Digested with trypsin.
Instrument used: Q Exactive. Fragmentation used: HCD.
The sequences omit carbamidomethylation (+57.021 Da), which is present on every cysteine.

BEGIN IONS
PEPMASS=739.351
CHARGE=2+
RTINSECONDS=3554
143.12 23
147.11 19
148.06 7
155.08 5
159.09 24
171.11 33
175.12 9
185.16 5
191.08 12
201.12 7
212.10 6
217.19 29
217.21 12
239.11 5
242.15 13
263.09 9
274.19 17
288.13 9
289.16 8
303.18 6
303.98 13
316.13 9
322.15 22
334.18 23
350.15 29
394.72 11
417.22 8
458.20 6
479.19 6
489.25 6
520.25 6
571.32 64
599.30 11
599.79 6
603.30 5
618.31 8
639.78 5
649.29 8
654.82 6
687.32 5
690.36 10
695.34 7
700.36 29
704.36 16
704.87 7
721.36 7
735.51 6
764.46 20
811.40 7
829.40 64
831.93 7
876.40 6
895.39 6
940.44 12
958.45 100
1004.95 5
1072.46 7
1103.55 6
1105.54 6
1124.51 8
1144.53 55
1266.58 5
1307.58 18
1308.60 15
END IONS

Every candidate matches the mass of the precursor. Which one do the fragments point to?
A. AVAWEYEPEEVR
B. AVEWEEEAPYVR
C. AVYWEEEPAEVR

Which one? C, AVYWEEEPAEVR. Ion types: b and y; matched: 5 for A, 4 for B and 12 for C.

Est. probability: 99%
Annotation:
958.45 → y8
829.40 → y7
571.32 → y5
1144.53 → y9
171.11 → b2
350.15 → int YW
700.36 → y6
159.09 → imm W
334.18 → b3
143.12 → a2
322.15 → int YW-CO
1307.58 → y10
274.19 → y2
940.44 → y8-H2O
175.12 → y1
288.13 → int WE-CO
316.13 → int WE
649.29 → b5
811.40 → y7-H2O
520.25 → b4
479.19 → int YWE